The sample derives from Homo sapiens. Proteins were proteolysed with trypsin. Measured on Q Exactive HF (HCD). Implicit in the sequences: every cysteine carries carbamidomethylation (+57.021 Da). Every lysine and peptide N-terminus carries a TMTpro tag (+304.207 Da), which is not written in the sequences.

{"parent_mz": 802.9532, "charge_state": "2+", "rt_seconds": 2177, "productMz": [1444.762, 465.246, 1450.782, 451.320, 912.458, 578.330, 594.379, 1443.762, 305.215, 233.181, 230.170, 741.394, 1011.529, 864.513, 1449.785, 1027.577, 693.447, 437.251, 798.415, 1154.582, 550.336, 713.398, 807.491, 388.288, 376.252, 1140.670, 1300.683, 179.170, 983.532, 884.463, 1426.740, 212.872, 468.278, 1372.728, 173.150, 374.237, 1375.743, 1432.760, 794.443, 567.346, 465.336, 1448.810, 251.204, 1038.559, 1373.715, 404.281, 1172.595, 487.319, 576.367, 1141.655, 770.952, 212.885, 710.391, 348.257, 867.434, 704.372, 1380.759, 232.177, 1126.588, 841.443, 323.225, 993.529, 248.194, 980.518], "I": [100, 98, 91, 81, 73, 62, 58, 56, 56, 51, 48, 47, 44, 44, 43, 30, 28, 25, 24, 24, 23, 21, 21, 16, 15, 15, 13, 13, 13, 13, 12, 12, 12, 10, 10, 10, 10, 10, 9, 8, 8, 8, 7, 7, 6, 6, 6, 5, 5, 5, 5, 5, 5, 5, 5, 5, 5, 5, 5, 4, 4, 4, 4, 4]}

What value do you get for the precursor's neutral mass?
1603.892 Da; that is (m/z − 1.00728) times 2.

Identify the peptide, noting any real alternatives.
CLYGNIEK
Confidence: 99%

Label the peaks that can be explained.
m/z 451.32: y1
m/z 693.45: y3
m/z 807.49: y4
m/z 864.51: y5
m/z 1027.58: y6
m/z 1140.67: y7
m/z 465.25: b1
m/z 578.33: b2
m/z 741.39: b3
m/z 798.42: b4
m/z 912.46: b5
m/z 1154.58: b7
m/z 437.25: a1
m/z 550.34: a2
m/z 713.40: a3
m/z 884.46: a5
m/z 1126.59: a7
m/z 794.44: parent-17^2+
m/z 305.22: tag ion

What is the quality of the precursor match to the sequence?
Taking 802.9517 as the calculated m/z, the error equals +1.8 ppm.

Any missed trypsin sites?
None present.

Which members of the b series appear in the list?
b1, b2, b3, b4, b5 and b7.

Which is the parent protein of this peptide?
Heterogeneous nuclear ribonucleoprotein L-like (HNRNPLL, Q8WVV9), residues 357 to 364.